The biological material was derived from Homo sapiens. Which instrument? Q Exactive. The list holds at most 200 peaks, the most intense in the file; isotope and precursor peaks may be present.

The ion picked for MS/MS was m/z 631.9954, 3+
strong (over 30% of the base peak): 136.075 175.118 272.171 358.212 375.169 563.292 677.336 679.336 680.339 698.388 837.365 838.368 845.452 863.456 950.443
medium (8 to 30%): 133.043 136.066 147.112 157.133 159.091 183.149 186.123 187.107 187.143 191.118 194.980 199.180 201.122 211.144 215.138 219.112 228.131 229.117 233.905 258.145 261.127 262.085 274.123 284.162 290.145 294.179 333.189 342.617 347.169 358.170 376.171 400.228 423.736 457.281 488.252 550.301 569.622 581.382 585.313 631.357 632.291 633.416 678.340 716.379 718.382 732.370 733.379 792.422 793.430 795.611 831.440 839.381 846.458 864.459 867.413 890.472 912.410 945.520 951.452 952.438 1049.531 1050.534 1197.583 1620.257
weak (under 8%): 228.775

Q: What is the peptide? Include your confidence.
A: TC(+57.02)LIPLFVLC(+57.02)NYQPR (99%)

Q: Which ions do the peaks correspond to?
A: imm(C(cam)) = 133.043, imm(Y) = 136.075, y1 = 175.118, internal IP-CO = 183.149, internal IP = 211.144, b2 = 262.085, y2 = 272.171, internal C(+57.02)L = 274.123, a3 = 347.169, internal PLF = 358.212, b3 = 375.169, b3 13C = 376.171, y3 = 400.228, internal PLFV = 457.281, b4 = 488.252, y4 = 563.292, y5 = 677.336, y5 13C = 678.340, b6 = 698.388, y6 = 837.365, y6 13C = 838.368, y6 13C2 = 839.381, b7 = 845.452, b7 13C = 846.458, y7 = 950.443, y7 13C = 951.452

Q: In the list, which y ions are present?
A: y1, y2, y3, y4, y5, y6 and y7.